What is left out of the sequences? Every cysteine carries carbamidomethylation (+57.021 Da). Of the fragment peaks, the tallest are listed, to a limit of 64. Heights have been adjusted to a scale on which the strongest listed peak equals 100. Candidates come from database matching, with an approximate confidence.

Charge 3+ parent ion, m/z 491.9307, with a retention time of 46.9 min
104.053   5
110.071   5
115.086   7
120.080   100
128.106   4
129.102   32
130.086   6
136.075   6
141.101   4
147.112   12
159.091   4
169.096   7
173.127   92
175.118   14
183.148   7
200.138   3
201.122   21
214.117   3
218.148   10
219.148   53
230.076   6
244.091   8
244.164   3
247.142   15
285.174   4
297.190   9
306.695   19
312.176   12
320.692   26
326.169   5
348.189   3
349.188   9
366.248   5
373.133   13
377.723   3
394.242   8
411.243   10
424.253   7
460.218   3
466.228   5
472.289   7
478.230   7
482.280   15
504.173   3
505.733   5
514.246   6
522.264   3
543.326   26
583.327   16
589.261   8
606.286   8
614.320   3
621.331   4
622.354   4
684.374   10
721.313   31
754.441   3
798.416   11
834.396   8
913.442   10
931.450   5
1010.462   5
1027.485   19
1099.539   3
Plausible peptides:
#1 FVKPAPIDQEMAK | 0.99
PTMs: none
Chemical formula: C67H108N16O19S
Theoretical neutral mass: 1472.7697 Da
Precursor error: +0.4 ppm
Explained intensity: 61%
Bonds covered: 11 of 12
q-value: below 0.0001
Protein: Serine--tRNA ligase, cytoplasmic (SARS1, A0A671UBC4)
Location: 512-524
Neutral mass: 1472.770 Da
Residues the ladder does not order: F1-V2
What each peak is:
104.05  imm. M
120.08  imm. F
129.10  y1-H2O
130.09  y1-NH3
141.10  int. PA-CO
147.11  y1
169.10  int. PA
200.14  y2-H2O
201.12  y2-NH3
218.15  y2
219.15  a2
244.09  int. DQ
247.14  b2
297.19  int. KPA
312.18  b6-NH3 2+
320.69  b6 2+
326.17  int. PID
349.19  y3
373.13  int. DQE
394.24  int. KPAP
460.22  y4-H2O
466.23  y8 2+
472.29  b4
478.23  y4
504.17  int. DQEM
543.33  b5
589.26  y5-NH3
606.29  y5
614.32  y11 2+
721.31  y6
834.40  y7
913.44  y8-H2O
931.45  y8
1099.54  y10

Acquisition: Derived from Sparus aurata. Sample conditions: material: skin mucus; treatment: hypoxia. Digestion of the proteins employed trypsin. Measurements were performed with Q Exactive as the instrument.